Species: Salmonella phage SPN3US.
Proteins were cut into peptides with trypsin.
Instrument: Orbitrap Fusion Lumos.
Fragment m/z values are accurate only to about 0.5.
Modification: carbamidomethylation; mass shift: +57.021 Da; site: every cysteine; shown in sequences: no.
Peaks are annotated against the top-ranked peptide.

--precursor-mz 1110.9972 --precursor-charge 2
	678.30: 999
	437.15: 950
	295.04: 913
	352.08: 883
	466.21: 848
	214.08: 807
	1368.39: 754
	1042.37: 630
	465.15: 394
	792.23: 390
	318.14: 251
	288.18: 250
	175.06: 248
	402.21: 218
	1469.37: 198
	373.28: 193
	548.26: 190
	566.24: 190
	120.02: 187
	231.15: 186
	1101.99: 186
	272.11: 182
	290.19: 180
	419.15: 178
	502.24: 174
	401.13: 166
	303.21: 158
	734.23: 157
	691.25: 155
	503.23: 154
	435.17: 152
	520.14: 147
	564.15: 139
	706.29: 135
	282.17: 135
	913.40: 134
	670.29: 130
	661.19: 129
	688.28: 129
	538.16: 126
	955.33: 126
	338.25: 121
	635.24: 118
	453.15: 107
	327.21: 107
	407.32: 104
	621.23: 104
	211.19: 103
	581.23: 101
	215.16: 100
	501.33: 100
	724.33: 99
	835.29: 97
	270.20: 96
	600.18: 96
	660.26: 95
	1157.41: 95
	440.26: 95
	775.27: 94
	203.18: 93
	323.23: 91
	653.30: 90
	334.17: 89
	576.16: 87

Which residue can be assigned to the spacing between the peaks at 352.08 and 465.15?
The spacing comes out at 113.07. That corresponds to leucine or isoleucine (L/I), residue mass 113.08.

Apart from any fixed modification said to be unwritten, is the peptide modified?
Reportable modification: yes; oxidation on M2.

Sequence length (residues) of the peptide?
Residues: 19.

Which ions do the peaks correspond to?
y1 +R = 175.06, y2 +Q = 303.21, y3 +Y = 466.21, y4 +D = 581.23, y5 +P = 678.30, y6 +N = 792.23, y7 +Y = 955.33, y8 +S = 1042.37, y9 +D = 1157.41, y11 +PN = 1368.39, b2 +FM[Oxidation] = 295.04, b3 +G = 352.08, b4 +I = 465.15, b5 +T = 566.24, b6 +S = 653.30, y4-NH3 = 564.15, y5-H2O = 660.26, y5-NH3 = 661.19, y6-NH3 = 775.27, b5-H2O = 548.26, b6-H2O = 635.24, b7-H2O = 734.23, b8-H2O = 835.29, a4 = 437.15, a5 = 538.16, a7 = 724.33, precursor-H2O 2+ = 1101.99

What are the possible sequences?
FM[Oxidation]GITSVTPNDSYNPDYQR
Estimated probability: 99%

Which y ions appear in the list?
y1, y2, y3, y4, y5, y6, y7, y8, y9 and y11.

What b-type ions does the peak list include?
b2, b3, b4, b5 and b6.